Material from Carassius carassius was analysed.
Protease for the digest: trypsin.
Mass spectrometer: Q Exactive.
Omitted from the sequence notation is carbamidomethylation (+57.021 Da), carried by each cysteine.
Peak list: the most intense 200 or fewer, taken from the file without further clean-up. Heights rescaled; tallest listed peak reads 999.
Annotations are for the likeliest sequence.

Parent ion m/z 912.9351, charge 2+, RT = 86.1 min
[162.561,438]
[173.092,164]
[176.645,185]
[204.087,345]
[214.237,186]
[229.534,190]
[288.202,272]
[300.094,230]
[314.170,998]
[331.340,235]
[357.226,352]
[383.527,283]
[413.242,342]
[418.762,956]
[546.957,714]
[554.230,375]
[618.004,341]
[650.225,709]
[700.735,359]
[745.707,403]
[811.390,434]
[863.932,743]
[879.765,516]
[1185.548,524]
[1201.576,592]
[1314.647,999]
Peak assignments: 288.202 y2 | 314.170 b3 | 413.242 b4 | 357.226 y3-H3PO4 | 1201.576 y10-H3PO4 | 1314.647 y11-H3PO4 | 173.092 a2 | 863.932 prec-H3PO4++
Sequence: AEIVLIDEDDEKS[Phospho]LR
Estimated confidence: strong, 90%
Lower-ranked matches: none in contention
Elemental formula: C74H126N19O32P; Calculated monoisotopic mass: 1823.8554 Da; Bonds covered: 3 of 14; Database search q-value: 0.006; Precursor neutral mass: 1823.856 Da; Stretches of unproven order: A1-I3, L5-S13, L14-R15